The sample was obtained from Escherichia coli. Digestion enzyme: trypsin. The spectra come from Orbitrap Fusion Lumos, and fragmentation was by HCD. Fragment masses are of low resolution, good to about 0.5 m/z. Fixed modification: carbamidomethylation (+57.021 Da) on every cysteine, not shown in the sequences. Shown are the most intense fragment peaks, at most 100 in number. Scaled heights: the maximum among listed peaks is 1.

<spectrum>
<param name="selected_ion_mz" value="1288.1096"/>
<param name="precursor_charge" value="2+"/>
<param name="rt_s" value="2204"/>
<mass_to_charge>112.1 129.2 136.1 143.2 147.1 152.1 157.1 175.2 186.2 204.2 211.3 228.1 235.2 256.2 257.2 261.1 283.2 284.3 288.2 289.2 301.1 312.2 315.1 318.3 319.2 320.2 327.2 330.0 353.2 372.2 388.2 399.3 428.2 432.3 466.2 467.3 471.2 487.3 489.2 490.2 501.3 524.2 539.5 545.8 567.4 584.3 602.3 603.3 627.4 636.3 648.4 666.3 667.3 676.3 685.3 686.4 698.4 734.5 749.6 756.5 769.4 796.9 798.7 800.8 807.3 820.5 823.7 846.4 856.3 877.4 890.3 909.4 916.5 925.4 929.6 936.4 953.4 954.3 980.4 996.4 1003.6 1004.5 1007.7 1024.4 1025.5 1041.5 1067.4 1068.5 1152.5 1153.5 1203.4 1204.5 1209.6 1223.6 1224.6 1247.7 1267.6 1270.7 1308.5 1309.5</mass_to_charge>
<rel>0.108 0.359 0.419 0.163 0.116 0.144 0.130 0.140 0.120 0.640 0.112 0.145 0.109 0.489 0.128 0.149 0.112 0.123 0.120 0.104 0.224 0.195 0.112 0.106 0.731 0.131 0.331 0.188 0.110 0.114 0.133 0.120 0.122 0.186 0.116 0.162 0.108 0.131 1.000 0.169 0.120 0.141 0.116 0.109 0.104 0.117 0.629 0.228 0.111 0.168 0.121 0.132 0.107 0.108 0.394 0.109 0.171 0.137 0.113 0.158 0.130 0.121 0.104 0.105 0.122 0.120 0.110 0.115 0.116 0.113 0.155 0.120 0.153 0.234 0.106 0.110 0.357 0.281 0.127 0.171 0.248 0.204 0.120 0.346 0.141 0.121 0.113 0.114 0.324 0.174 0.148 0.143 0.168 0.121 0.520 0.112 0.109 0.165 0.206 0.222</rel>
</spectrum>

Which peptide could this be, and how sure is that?
* GVVACSAGNHAQGVSLSCAM(ox)LGIDGK, 0.99

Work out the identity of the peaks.
147.1 y1 +K; 204.2 y2 +G; 319.2 y3 +D; 432.3 y4 +I; 489.2 y5 +G; 602.3 y6 +L; 820.5 y8 +AM(ox); 980.4 y9 +C; 1067.4 y10 +S; 1267.6 y12 +SL; 157.1 b2 +GV; 256.2 b3 +V; 327.2 b4 +A; 487.3 b5 +C; 953.4 b10; 1024.4 b11 +A; 1152.5 b12 +Q; 1209.6 b13 +G; 1308.5 b14 +V; 584.3 y6-H2O; 627.4 b7-H2O; 936.4 b10-NH3; 129.2 a2; 228.1 a3; 925.4 a10; 996.4 a11; 490.2 y5 13C; 603.3 y6 13C; 1025.5 b11 13C; 1153.5 b12 13C

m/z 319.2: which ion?
The ion y3 accounts for m/z 319.2: the last 3 residues (DGK), charge 1+.

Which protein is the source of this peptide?
L-threonine dehydratase catabolic TdcB (tdcB, P0AGF8), residues 77 to 102.